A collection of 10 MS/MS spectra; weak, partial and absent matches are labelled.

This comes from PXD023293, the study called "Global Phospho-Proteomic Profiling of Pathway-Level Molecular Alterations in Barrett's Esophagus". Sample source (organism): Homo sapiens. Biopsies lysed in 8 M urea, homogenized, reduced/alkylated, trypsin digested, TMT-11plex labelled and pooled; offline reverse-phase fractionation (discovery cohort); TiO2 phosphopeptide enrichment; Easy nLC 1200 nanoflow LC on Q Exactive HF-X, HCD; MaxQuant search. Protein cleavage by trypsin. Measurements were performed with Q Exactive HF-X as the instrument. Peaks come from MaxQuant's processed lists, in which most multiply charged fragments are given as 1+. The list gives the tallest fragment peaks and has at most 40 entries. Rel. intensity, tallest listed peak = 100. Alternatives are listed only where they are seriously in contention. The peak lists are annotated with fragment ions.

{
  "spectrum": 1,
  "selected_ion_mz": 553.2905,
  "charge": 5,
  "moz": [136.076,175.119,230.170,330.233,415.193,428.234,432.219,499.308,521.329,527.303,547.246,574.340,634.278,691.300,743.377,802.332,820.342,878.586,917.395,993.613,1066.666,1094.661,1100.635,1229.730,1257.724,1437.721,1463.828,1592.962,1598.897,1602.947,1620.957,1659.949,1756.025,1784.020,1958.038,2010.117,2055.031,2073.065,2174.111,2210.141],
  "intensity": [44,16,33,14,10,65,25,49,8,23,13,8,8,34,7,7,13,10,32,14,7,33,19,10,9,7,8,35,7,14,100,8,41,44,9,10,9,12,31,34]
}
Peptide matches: unidentified

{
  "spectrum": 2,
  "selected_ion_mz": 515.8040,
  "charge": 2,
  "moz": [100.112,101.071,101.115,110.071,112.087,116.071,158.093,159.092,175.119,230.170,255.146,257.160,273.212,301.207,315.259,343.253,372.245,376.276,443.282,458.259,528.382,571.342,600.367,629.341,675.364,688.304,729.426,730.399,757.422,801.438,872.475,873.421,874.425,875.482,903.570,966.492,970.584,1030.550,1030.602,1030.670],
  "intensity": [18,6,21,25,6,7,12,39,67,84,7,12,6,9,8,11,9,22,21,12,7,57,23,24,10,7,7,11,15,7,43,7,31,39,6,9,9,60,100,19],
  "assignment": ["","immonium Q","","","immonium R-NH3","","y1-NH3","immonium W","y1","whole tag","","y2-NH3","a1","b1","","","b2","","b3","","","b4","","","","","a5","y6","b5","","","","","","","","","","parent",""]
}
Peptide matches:
* [+229.1629]-AAAQWVR (good, 85%)
Monoisotopic mass: 1029.5923 Da; Taxon: Homo sapiens

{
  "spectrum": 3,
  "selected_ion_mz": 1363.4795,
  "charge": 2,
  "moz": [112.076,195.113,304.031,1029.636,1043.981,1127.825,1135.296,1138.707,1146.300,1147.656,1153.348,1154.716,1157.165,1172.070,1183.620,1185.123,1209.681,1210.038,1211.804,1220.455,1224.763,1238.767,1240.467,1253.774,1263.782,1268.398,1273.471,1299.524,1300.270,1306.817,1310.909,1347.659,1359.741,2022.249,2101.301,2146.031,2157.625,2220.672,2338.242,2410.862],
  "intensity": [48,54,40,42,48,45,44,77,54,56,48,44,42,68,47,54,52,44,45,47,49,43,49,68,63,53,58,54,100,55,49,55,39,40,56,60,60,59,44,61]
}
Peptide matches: not identified

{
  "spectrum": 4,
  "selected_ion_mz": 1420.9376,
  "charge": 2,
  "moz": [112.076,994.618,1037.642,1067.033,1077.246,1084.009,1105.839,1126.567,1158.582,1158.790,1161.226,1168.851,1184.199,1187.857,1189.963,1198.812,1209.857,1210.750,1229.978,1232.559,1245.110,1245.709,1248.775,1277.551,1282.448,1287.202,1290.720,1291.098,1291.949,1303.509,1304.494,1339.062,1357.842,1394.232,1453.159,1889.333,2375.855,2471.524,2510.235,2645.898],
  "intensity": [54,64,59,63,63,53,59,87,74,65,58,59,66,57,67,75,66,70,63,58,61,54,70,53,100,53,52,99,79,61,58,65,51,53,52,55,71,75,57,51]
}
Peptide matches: no peptide assigned

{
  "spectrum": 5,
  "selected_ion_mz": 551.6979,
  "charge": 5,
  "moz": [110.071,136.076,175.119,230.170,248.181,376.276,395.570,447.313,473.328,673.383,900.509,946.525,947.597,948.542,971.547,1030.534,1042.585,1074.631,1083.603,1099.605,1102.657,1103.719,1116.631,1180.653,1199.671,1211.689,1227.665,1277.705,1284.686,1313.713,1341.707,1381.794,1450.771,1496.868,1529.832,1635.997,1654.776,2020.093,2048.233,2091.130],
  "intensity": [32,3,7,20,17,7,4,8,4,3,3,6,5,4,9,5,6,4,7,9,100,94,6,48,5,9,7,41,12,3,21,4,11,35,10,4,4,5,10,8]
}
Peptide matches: unknown

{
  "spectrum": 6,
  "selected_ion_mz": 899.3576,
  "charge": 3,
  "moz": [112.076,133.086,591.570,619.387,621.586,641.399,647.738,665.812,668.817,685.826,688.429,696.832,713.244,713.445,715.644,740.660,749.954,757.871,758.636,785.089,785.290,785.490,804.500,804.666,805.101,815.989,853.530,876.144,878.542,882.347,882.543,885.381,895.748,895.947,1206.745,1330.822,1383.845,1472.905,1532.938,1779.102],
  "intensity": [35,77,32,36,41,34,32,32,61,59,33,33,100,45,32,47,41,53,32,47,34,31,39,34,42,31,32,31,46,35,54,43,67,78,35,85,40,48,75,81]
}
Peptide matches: unidentified

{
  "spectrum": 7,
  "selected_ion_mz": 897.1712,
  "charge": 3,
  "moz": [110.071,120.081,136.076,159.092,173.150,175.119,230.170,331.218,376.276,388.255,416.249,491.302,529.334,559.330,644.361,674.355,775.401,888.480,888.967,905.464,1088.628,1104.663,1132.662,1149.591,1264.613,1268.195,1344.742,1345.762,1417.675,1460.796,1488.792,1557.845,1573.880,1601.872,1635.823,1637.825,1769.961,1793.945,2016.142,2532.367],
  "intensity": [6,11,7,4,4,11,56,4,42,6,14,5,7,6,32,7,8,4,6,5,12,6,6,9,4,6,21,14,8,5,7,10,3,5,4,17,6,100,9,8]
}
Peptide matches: unknown

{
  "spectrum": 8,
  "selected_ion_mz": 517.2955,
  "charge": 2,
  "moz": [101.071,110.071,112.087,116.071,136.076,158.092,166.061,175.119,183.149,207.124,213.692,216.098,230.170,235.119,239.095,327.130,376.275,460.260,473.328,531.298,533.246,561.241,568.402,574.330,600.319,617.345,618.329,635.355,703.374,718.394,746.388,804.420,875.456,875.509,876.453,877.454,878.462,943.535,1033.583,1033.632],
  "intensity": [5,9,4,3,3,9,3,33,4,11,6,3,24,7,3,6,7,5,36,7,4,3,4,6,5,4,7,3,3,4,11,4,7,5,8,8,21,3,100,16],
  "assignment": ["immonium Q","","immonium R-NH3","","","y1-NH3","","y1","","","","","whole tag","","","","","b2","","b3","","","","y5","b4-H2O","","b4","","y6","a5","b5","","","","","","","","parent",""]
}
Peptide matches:
* [+229.1629]-TEASQIR (good, 90%)
Monoisotopic mass: 1032.5767 Da; Taxon: Homo sapiens

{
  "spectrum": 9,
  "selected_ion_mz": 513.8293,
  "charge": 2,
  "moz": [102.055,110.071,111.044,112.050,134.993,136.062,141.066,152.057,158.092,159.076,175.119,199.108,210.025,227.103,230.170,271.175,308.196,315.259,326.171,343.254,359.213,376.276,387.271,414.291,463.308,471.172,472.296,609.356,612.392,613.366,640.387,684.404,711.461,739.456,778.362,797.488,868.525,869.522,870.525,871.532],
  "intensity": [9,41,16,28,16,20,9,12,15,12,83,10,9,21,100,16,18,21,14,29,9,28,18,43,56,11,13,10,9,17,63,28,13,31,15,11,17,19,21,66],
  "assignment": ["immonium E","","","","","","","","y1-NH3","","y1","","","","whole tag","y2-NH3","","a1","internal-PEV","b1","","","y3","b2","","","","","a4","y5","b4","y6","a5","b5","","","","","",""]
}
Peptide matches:
* [+229.1629]-IAPEVLR (speculative, 20%)
* [+229.1629]-LAPEVLR (speculative, 20%)
* [+229.1629]-LAPEVIR (speculative, 20%)
The sequence fits with Ile and with Leu.

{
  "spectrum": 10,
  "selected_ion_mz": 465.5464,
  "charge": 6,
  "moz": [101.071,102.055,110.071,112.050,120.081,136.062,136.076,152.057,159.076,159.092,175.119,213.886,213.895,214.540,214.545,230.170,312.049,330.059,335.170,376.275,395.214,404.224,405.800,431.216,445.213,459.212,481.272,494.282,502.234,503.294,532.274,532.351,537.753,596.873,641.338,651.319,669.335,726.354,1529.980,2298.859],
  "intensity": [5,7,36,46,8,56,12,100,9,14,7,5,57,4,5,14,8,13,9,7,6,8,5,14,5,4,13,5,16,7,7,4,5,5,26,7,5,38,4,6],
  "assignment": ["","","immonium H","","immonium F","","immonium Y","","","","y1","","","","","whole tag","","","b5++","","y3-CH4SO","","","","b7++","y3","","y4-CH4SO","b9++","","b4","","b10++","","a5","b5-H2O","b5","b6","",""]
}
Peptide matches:
* [+229.1629]-GMGGHGYGGAGDASSGFHGGHFVHM[+15.9949]R (good, 90%)
Monoisotopic mass: 2787.2346 Da; Taxon: Homo sapiens